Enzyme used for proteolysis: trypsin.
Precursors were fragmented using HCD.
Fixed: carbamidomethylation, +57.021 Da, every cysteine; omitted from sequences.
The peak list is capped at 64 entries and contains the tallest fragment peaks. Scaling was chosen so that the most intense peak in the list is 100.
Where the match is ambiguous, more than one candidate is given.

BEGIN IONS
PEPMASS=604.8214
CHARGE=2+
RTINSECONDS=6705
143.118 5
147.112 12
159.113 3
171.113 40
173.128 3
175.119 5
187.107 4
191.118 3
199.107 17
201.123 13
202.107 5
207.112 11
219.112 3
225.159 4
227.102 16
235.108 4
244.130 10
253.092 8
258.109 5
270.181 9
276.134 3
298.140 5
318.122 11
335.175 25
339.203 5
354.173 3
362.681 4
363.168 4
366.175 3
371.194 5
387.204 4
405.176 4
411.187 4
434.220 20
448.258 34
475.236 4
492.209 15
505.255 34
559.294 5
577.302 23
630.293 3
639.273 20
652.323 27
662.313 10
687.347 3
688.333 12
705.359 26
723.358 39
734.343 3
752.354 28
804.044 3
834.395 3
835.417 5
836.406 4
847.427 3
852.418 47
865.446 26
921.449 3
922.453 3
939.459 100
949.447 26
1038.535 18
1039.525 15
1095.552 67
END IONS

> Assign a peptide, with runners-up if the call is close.
IGVSFQELGMK
ID confidence: secure

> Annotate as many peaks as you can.
147.11: y1, 335.18: y3, 448.26: y4, 577.30: y5, 705.36: y6, 852.42: y7, 939.46: y8, 1038.54: y9, 1095.55: y10, 171.11: b2, 270.18: b3, 559.29: y5-H2O, 687.35: y6-H2O, 688.33: y6-NH3, 921.45: y8-H2O, 339.20: b4-H2O, 143.12: a2, 159.11: int VS-CO, 187.11: int VS, 207.11: int SF-CO, 235.11: int SF, 244.13: int GVS, 258.11: int QE, 276.13: int FQ, 363.17: int SFQ, 371.19: int QEL, 405.18: int FQE, 492.21: int SFQE, 922.45: y8-H2O+i

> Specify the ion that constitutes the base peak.
m/z 939.459 represents y8, namely the last 8 residues (SFQELGMK), charge 1+.

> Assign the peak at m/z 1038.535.
m/z 1038.535 = y9; the last 9 residues (VSFQELGMK), charge 1+.

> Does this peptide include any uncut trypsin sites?
None present.